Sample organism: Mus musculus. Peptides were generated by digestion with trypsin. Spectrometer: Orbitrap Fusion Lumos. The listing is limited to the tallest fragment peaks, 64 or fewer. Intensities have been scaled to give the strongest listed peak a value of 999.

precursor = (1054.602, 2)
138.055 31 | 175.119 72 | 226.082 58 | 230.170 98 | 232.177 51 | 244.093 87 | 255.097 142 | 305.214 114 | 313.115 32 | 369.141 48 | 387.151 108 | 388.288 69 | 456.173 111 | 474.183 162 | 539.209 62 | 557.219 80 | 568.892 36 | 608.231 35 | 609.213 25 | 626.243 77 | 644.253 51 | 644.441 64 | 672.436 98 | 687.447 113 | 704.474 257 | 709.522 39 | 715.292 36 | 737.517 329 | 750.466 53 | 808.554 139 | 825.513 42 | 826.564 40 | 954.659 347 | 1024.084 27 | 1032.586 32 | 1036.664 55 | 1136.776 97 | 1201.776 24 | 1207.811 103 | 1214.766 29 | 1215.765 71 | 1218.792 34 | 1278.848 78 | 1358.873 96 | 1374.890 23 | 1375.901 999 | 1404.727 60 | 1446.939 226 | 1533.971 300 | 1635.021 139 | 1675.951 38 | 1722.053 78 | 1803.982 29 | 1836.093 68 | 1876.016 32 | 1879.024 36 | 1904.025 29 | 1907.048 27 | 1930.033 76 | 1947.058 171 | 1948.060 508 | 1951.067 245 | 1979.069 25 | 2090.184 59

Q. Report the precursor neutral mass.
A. Using (m/z − 1.00728) × 2, the mass is 2107.189 Da.

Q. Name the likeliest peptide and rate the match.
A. [+42.0106]-TENSTSAPAAK[+304.2071]PK[+304.2071]R
Certainty: 99%

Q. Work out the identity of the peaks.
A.
- y1, 175.119
- int(EN-18), 226.082
- int(EN), 244.093
- b2-18, 255.097
- tag ion, 305.214
- b3-18, 369.141
- b3, 387.151
- b4-18, 456.173
- b4, 474.183
- b5-18, 557.219
- b6-18, 644.253
- int(PAAK[+304.2071]), 672.436
- y3-17, 687.447
- y3, 704.474
- b7-18, 715.292
- y4, 1136.776
- y5, 1207.811
- y6, 1278.848
- y7-17, 1358.873
- y7, 1375.901
- b11, 1404.727
- y8, 1446.939
- y9, 1533.971
- y10, 1635.021
- y11, 1722.053
- y12, 1836.093

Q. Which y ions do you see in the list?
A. y1, y3, y4, y5, y6, y7, y8, y9, y10, y11 and y12.